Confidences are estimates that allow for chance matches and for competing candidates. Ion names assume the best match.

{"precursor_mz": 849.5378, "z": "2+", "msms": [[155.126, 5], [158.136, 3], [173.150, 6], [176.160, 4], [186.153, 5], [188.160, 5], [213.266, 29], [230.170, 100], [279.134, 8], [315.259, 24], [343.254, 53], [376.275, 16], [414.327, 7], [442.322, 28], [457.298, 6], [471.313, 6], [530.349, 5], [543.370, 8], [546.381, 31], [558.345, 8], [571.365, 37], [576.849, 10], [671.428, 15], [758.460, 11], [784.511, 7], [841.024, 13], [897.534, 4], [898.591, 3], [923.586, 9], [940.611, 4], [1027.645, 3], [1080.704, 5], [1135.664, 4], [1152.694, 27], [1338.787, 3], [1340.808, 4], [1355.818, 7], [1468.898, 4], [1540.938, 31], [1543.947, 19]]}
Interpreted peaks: y1 = 376.275 | y3 = 546.381 | y5 = 758.460 | y7 = 1027.645 | y10 = 1355.818 | b1 = 343.254 | b2 = 457.298 | b3 = 558.345 | b4 = 671.428 | b5 = 784.511 | b6 = 940.611 | b8 = 1152.694 | b8²⁺ = 576.849 | y6-NH3 = 897.534 | y10-NH3 = 1338.787 | b6-NH3 = 923.586 | b8-NH3 = 1135.664 | a1 = 315.259 | a3 = 530.349 | precursor-NH3²⁺ = 841.024 | tag ion = 230.170
Best hit: [TMT6plex]-INTLIRPDGLK[TMT6plex]
Probability: 99%
Theoretical neutral mass: 1697.0605 Da; Share of listed intensity explained: 63%; Backbone bonds with an ion: 8 of 10; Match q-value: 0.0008

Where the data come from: The enzyme used for digestion was trypsin. Mass spectrometer used: Q Exactive HF. Multiply charged fragments may be listed at their singly charged m/z, since the data were charge-deconvoluted.